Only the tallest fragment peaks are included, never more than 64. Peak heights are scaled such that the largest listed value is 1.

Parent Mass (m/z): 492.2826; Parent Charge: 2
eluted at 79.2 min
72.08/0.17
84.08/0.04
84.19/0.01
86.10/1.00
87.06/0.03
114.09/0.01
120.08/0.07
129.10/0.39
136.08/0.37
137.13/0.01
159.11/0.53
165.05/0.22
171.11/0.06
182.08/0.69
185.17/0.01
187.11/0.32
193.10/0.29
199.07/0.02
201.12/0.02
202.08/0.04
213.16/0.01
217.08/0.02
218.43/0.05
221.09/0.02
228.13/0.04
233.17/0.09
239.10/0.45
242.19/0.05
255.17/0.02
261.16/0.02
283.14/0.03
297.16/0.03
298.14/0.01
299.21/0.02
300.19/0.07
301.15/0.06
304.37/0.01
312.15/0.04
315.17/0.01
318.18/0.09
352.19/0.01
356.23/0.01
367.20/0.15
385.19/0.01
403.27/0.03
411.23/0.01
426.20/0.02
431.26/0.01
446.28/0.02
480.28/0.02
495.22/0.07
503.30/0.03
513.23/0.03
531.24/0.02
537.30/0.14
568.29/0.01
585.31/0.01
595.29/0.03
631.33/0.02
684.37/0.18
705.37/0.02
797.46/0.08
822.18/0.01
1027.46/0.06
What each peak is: 182.08 y1, 239.10 y2, 367.20 y3, 480.28 y4, 537.30 y5, 684.37 y6, 797.46 y7, 187.11 b2, 300.19 b3, 221.09 y2-18, 159.11 a2, 171.11 internal GL, 185.17 internal VI-28, 213.16 internal VI, 233.17 internal IF-28, 242.19 internal LK, 261.16 internal IF, 299.21 internal GLK, 318.18 internal IFG, 356.23 internal GLKG, 431.26 internal IFGL, 446.28 internal FGLK, 72.08 imm V, 84.08 imm K-17, 86.10 imm L/I, 120.08 imm F, 136.08 imm Y
Best match: SVIFGLKGY
Chance of being right: 99%
Alternative assignments: none in contention
Chemical formula: C48H74N10O12
Cleavages seen: 7 of 8
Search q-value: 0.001
Species: Homo sapiens
Measured neutral mass: 982.551 Da
Order not shown by the fragments: S1-V2

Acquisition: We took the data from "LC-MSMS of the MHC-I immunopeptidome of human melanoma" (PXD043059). This one is from Homo sapiens. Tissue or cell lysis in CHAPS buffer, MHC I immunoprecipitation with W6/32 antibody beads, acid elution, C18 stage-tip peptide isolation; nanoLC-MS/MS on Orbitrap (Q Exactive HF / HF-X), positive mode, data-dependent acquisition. Enzyme: none (no digestion step).